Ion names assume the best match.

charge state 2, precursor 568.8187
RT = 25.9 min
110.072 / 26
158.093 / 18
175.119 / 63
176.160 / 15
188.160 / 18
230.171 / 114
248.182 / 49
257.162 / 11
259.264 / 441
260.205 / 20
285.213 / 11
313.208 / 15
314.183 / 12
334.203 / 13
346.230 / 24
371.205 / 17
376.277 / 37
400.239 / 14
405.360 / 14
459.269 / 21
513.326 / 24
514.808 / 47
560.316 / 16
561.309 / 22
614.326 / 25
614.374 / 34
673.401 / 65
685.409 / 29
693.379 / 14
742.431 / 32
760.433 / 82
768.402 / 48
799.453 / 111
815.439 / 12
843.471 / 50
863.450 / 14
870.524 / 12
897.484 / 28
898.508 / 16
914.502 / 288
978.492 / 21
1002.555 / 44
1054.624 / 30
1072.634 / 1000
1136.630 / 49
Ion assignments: 175.119 -> y1 +R | 459.269 -> y5 | 560.316 -> y6 +T | 673.401 -> y7 +L | 760.433 -> y8 +S | 863.450 -> b7 | 158.093 -> y1-NH3 | 257.162 -> y2-NH3 | 314.183 -> y3-NH3 | 371.205 -> y4-NH3 | 400.239 -> b2-CH4SO | 513.326 -> b3-CH4SO | 614.374 -> b4-CH4SO | 685.409 -> b5-CH4SO | 742.431 -> b6-CH4SO | 799.453 -> b7-CH4SO | 1136.630 -> prec | 230.171 -> tag ion
Putative IDs:
* (+229.16)-M(+15.99)SLTAGGVR	0.90
Molecular formula: C44[13C]4H86N13[15N]O15S | Monoisotopic mass: 1135.6222 Da | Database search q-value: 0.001 | Protein: Oxalate decarboxylase OxdD (oxdD, O34767) | Protein positions: 93-101 | Precursor neutral mass: 1135.623 Da | Termini: one end was not made by the enzyme

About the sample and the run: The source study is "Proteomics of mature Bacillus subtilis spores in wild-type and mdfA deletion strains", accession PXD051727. The sample is from Bacillus subtilis PY79. The proteins had been digested by trypsin. Instrument for these spectra: Orbitrap Fusion.